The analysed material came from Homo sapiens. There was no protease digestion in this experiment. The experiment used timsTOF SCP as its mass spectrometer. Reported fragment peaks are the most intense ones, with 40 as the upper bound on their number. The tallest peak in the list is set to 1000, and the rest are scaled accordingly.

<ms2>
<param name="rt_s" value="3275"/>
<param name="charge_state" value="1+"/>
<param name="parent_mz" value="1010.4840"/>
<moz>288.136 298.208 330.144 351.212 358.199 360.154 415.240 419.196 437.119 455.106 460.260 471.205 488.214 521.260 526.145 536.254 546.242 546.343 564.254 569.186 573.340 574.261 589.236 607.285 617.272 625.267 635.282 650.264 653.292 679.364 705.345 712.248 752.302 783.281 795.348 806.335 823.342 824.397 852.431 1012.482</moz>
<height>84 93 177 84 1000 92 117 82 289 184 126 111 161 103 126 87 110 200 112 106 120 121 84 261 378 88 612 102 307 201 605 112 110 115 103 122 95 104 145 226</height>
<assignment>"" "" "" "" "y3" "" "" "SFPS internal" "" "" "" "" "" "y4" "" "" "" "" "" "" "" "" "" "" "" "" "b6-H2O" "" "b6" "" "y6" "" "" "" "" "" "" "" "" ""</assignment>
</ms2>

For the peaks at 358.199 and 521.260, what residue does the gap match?
The observed gap, 163.061, agrees with the residue mass of tyrosine (Y), 163.063.

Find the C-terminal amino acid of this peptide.
L/I, that is, leucine or isoleucine.

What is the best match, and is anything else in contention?
  ASFPSYPEI - near certain